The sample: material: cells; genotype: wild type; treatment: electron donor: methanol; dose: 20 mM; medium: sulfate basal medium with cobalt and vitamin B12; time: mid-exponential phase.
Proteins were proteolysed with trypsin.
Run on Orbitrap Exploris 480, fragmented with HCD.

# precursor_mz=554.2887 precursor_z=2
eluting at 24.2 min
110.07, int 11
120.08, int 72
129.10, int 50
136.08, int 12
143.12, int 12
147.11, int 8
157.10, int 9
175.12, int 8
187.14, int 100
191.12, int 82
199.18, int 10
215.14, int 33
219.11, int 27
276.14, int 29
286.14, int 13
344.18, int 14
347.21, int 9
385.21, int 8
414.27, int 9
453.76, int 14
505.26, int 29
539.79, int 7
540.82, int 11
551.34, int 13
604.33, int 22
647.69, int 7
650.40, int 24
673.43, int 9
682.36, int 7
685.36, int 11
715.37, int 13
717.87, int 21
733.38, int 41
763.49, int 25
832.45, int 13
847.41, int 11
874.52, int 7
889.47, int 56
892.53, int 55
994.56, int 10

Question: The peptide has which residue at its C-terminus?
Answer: V (valine).

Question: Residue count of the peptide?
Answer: 11 residues.

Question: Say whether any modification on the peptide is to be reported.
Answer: No, none.

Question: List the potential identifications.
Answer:
- AFGVEVKGDSV, 0.99

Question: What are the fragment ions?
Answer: 120.08 [imm(F)], 129.10 [internal GV-CO], 157.10 [internal GV], 191.12 [a2+], 219.11 [b2+], 276.14 [b3+], 286.14 [internal GVE], 385.21 [internal GVEV], 505.26 [y5+], 604.33 [y6+], 715.37 [y7-H2O+], 733.38 [y7+], 832.45 [y8+], 889.47 [y9+]

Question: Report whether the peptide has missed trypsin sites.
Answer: Uncut after K7; total 1.

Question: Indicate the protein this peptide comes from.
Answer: inorganic diphosphatase (C3Y92_11915, A0A4P6HRG7, Solidesulfovibrio carbinolicus), residues 275 to 285.

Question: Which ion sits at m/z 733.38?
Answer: m/z 733.38 = y7+; the last 7 residues (EVKGDSV), charge 1+.